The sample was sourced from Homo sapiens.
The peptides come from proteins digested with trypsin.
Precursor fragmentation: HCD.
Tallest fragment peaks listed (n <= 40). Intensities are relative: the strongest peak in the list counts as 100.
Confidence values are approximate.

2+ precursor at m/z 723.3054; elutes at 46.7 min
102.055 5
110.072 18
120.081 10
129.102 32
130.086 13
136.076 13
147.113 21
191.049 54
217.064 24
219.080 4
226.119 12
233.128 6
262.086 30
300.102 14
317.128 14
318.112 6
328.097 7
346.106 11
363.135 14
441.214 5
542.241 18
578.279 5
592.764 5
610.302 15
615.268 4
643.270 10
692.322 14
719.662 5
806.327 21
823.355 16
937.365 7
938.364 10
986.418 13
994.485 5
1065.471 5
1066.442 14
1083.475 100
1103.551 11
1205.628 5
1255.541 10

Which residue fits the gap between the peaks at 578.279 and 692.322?
The gap comes to 114.043. The residue that fits is asparagine (N), residue mass 114.043.

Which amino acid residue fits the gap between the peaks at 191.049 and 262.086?
Observed 71.037, residue mass 71.037, matched to alanine (A).

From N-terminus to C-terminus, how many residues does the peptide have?
11 residues.

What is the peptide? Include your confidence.
[Carbamyl]-M[Oxidation]ATPYMNHYMK, near certain, 99%

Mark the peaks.
147.113 [y1]; 441.214 [y3]; 578.279 [y4]; 692.322 [y5]; 823.355 [y6]; 986.418 [y7]; 1083.475 [y8]; 542.241 [y8 2+]; 592.764 [y9 2+]; 1255.541 [y10]; 191.049 [b1]; 262.086 [b2]; 363.135 [b3]; 129.102 [y1-H2O]; 130.086 [y1-NH3]; 806.327 [y6-NH3]; 1066.442 [y8-NH3]; 643.270 [PYMNH internal]; 110.072 [Imm-H]; 136.076 [Imm-Y]